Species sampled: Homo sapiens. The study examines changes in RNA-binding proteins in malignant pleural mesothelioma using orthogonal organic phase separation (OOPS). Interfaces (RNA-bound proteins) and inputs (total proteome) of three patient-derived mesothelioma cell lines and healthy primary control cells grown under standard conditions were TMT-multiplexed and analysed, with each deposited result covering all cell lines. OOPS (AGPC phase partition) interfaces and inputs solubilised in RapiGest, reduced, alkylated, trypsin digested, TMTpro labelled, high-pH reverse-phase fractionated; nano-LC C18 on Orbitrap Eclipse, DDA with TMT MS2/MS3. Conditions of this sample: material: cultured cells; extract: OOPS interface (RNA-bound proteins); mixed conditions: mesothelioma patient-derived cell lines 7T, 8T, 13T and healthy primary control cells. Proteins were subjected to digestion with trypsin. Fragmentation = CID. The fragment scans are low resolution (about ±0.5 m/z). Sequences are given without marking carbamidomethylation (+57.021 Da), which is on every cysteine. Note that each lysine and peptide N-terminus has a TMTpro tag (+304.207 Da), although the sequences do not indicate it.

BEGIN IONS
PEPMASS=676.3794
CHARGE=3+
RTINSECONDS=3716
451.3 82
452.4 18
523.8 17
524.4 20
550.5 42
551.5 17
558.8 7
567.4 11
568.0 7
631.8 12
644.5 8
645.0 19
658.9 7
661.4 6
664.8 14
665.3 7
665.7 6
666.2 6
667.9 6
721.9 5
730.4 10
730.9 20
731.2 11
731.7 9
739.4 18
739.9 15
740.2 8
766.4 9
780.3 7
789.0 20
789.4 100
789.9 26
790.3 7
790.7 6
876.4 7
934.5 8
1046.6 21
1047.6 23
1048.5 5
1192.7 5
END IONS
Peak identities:
| m/z | ion |
|---|---|
| 451.3 | y1 |
| 550.5 | y2 |
| 766.4 | y4 |
| 876.4 | b5 |
| 1046.6 | b7 |
| 523.8 | b7²⁺ |
| 631.8 | b9²⁺ |
| 739.4 | b11²⁺ |
| 661.4 | y3-H2O |
| 730.4 | b11-H2O²⁺ |
| 567.4 | b8²⁺ or y8-H2O²⁺ |
| 789.0 | b12²⁺ or y12-H2O²⁺ |
| 452.4 | y1 isotope |
| 551.5 | y2 isotope |
Peptide call: QDQISGLSQSEVK - almost certain, 99%
PTMs: only the fixed ones | Chemical formula: C74[13C]14H149N19[15N]4O30 | Calculated monoisotopic mass: 2026.1192 Da | Bond coverage: 5 of 12 | Neutral mass: 2026.116 Da